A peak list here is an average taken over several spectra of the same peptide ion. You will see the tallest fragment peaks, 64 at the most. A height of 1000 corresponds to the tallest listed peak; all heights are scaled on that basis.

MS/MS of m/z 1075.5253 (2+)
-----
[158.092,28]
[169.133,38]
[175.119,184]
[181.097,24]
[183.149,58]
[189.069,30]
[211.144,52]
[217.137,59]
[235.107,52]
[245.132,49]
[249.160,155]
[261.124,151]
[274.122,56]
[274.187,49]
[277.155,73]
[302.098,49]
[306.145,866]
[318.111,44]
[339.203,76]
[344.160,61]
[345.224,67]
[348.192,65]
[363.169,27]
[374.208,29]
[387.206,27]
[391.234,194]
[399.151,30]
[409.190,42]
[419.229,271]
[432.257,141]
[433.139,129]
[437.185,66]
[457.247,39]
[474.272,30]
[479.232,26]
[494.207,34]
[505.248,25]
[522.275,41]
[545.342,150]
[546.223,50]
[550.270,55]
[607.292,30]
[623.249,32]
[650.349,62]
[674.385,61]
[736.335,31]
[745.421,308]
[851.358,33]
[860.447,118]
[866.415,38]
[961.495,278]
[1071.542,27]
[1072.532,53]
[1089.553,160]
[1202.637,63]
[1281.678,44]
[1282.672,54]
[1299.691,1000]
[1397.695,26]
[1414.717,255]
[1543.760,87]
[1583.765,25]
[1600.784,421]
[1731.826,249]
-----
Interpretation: AAYIMGEDPLQTDAELSAVR (prob. 99%)
Modified residues: none
Matched intensity: 90%
Bonds covered: 17 of 19
Species: Escherichia coli
Fragment ions: 158.092 y1-NH3, 175.119 y1, 183.149 int(PL-CO), 189.069 int(MG), 211.144 int(PL), 217.137 int(IM-CO), 235.107 int(AY), 245.132 int(IM), 249.160 int(YI-CO), 274.187 y2, 277.155 int(YI), 302.098 int(GED), 306.145 b3, 318.111 int(MGE), 339.203 int(PLQ), 345.224 y3, 348.192 int(AYI), 391.234 a4, 399.151 int(GEDP), 419.229 b4, 432.257 y4, 433.139 int(MGED), 479.232 int(AYIM), 522.275 a5, 545.342 y5, 550.270 b5, 607.292 b6, 650.349 y12 2+, 674.385 y6, 736.335 b7, 745.421 y7, 851.358 b8, 860.447 y8, 866.415 y16 2+, 961.495 y9, 1071.542 y10-H2O, 1072.532 y10-NH3, 1089.553 y10, 1202.637 y11, 1281.678 y12-H2O, 1282.672 y12-NH3, 1299.691 y12, 1397.695 y13-NH3, 1414.717 y13, 1543.760 y14, 1583.765 y15-NH3, 1600.784 y15, 1731.826 y16

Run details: Taxonomy: Escherichia coli. Spectra were acquired by HCD fragmentation.